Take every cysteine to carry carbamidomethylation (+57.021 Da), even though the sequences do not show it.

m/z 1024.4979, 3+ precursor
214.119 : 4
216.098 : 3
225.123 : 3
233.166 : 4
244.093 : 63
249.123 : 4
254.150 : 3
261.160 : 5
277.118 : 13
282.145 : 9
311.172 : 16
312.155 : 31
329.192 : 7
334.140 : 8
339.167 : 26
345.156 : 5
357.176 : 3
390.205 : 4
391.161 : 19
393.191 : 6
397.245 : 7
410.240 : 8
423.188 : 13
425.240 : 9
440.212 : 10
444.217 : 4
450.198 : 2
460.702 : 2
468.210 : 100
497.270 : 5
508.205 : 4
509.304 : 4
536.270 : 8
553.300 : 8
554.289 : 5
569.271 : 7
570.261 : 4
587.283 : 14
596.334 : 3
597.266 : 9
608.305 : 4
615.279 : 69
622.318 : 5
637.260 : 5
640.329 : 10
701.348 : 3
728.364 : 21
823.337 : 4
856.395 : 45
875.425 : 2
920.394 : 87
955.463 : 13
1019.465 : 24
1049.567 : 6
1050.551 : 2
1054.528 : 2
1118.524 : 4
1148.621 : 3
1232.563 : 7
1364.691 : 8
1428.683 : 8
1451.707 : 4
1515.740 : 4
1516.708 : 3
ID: (pyro)-QIGGEFLFEPVDIQSPVNVVPWEDM(ox)AR (very high, 99%)
Modifications: cyclisation to pyroglutamate on the N-terminus and oxidation on M25; Intensity explained: 88%; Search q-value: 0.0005; Protein match: FmHP protein (SMACR_07840, A0A8S8ZLP4); Location: 244-270; Observed mass: 3070.472 Da
Explained peaks: 393.191 [y3], 637.260 [y5], 823.337 [y6], 920.394 [y7], 460.702 [y7++], 1019.465 [y8], 1118.524 [y9], 1232.563 [y10], 1515.740 [y13], 225.123 [b2], 282.145 [b3], 339.167 [b4], 468.210 [b5], 615.279 [b6], 728.364 [b7], 875.425 [b8], 1428.683 [b13], 329.192 [y3-CH4SO], 444.217 [y4-CH4SO], 856.395 [y7-CH4SO], 955.463 [y8-CH4SO], 1054.528 [y9-CH4SO], 1364.691 [y12-CH4SO], 450.198 [b5-H2O], 597.266 [b6-H2O], 254.150 [a3], 311.172 [a4], 440.212 [a5], 587.283 [a6], 214.119 [int(VN)], 216.098 [int(QS)], 233.166 [int(FL-CO)], 244.093 [int(GGE)], 249.123 [int(EF-CO)], 261.160 [int(FL)], 277.118 [int(EF)], 312.155 [int(PVD)], 334.140 [int(GEF)], 357.176 [int(DIQ)], 390.205 [int(EFL)], 391.161 [int(GGEF)], 410.240 [int(PVNV)], 425.240 [int(PVDI)], 553.300 [int(PVDIQ)], 640.329 [int(PVDIQS)]

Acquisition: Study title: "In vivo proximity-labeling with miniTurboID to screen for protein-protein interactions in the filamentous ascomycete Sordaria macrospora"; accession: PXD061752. The origin of the sample is Sordaria macrospora. Sample conditions: material: mycelium, biotin affinity-enriched proteins; medium: Biomalt maize medium. Proteolysis: trypsin. Instrument for these spectra: Q Exactive HF. The peak lists were processed by MaxQuant, which moves fragments of known charge to their 1+ m/z.